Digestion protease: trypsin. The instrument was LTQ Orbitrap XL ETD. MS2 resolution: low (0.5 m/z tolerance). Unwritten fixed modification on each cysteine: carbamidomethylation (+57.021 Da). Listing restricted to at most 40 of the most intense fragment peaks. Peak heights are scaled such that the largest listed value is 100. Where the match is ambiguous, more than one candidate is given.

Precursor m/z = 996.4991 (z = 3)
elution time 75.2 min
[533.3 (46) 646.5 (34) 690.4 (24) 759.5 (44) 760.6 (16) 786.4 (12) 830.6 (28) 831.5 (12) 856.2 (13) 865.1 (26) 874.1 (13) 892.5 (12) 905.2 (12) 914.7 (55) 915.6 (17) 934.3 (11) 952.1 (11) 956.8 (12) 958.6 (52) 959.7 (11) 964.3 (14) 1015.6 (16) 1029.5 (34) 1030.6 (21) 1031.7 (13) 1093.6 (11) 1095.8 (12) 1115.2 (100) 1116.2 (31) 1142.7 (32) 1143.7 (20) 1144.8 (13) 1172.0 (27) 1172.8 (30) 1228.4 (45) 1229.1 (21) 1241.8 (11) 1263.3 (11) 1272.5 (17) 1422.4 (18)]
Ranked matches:
1. EVASQANDQAGDGTTTAT[+27.9949]VLAQAIISEGLK (prob. 5%)
2. EVASQANDQAGDGT[+27.9949]TTATVLAQAIISEGLK (prob. 5%)
3. EVASQANDQAGDGTT[+27.9949]TATVLAQAIISEGLK (prob. 5%)
4. EVASQANDQAGDGTTT[+27.9949]ATVLAQAIISEGLK (prob. 5%)
5. another sequence or form (prob. 80%)
Too few site-determining ions to place the modification firmly.
Precursor neutral mass: 2986.475 Da
Peaks accounted for for the first candidate:
- y5, 533.3
- y6 +I, 646.5
- y7 +I, 759.5
- y8 +A, 830.6
- y9 +Q, 958.6
- y10 +A, 1029.5
- y11 +L, 1142.7
- y12 +V, 1241.8
- b18++, 874.1
- b21++ +VLA, 1015.6
- b23++ +QA, 1115.2
- b24++ +I, 1172.0
- b25++ +I, 1228.4
- b18-H2O++, 865.1
- b19-H2O++, 914.7
- y7 isotope, 760.6
- y8 isotope, 831.5
- y9 isotope, 959.7
- y10 isotope, 1030.6
- y11 isotope, 1143.7